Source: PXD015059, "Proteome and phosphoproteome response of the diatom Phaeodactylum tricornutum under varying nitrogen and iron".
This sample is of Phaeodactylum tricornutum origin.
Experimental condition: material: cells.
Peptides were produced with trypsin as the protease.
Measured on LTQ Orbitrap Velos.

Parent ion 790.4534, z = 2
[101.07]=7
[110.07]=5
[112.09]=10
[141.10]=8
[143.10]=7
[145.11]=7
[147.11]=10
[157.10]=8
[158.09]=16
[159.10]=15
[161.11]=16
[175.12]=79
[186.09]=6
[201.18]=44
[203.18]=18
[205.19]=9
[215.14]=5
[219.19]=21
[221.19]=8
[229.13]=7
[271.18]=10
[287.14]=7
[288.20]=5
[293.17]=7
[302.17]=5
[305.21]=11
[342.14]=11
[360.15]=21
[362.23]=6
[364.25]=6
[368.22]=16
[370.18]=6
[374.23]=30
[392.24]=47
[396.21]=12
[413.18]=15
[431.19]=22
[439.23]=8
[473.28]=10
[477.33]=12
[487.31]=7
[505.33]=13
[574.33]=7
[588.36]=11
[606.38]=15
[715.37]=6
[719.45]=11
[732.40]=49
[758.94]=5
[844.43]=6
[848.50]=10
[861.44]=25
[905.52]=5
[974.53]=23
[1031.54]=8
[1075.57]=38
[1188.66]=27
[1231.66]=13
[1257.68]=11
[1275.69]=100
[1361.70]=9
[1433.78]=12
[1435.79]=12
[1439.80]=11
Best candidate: [iTRAQ8plex]-SLTLEGTTGQLR (prob. 99%)
Modifications: an iTRAQ 8-plex tag on the N-terminus; Chemical formula: C60[13C]7H118N19[15N]O23; Bond coverage: 10 of 11; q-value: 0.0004; Taxon: Phaeodactylum tricornutum
Interpreted peaks: [(175.12, "y1"), (288.20, "y2"), (473.28, "y4"), (574.33, "y5"), (732.40, "y7"), (861.44, "y8"), (974.53, "y9"), (1075.57, "y10"), (1188.66, "y11"), (392.24, "b1"), (505.33, "b2"), (606.38, "b3"), (719.45, "b4"), (848.50, "b5"), (905.52, "b6"), (158.09, "y1-NH3"), (271.18, "y2-NH3"), (715.37, "y7-NH3"), (487.31, "b2-H2O"), (588.36, "b3-H2O"), (364.25, "a1"), (477.33, "a2"), (186.09, "internal GQ"), (215.14, "internal LT"), (287.14, "internal TGQ"), (101.07, "imm Q"), (112.09, "imm R-NH3"), (305.21, "intact tag")]